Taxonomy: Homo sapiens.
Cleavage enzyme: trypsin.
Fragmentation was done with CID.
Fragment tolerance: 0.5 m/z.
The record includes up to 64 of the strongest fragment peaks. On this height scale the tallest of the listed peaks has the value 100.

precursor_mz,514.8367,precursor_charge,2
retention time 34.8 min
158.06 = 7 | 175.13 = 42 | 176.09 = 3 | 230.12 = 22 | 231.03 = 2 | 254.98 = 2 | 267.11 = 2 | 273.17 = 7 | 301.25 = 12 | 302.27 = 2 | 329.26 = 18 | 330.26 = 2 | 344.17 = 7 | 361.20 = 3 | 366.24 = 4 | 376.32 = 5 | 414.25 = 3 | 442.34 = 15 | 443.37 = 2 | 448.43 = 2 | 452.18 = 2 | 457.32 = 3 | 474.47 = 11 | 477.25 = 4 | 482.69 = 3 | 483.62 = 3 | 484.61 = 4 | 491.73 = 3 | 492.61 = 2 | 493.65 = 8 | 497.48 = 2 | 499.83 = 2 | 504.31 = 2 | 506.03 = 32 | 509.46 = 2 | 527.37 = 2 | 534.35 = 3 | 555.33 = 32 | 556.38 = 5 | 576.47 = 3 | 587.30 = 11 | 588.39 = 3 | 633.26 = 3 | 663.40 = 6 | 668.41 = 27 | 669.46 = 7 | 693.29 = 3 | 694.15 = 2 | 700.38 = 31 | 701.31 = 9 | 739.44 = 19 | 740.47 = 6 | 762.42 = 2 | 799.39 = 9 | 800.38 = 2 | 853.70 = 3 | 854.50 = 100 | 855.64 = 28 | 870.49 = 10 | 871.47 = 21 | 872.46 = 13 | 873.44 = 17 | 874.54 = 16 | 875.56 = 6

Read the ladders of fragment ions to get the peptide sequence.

The 2+ precursor ion, m/z 514.8367, has neutral mass 1027.659 Da.

Stepping through the y ions from the C-terminus, beginning from water plus a proton (19.018):
y1 175.13: +156.11 = R
y? 361.20: +186.07 = a gap that fits W, or A + D, or E + G, or S + V (order open)
y? 587.30: +226.10 = a gap that fits E + P, or L/I + L/I (order open)
y? 700.38: +113.08 = L/I
MH+ - last y ion: 328.29 = V with the terminal +229.16

We read the b series from the N-terminus, starting from a proton (1.007):
b1 329.26: +328.25 = V with the terminal +229.16
b2 442.34: +113.08 = L/I
b3 555.33: +112.99 = L/I
b4 668.41: +113.08 = L/I
b5 739.44: +71.03 = A
b6 854.50: +115.06 = D
Last b -> MH+ - H2O (whole peptide): 156.16 = R

Peptide matched to the spectrum: [TMT6plex]-VLLLADR, computed mass 1027.659 Da. The ladders do not distinguish L from I.

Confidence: almost certain, 99%
Fragment matches:
158.06  y1-NH3
175.13  y1
273.17  y2-NH3
301.25  a1
329.26  b1
344.17  y3-NH3
361.20  y3
414.25  a2
442.34  b2
443.37  b2 isotope
506.03  parent-H2O(2+)
527.37  a3
555.33  b3
556.38  b3 isotope
587.30  y5
588.39  y5 isotope
668.41  b4
669.46  b4 isotope
700.38  y6
701.31  y6 isotope
739.44  b5
740.47  b5 isotope
854.50  b6
855.64  b6 isotope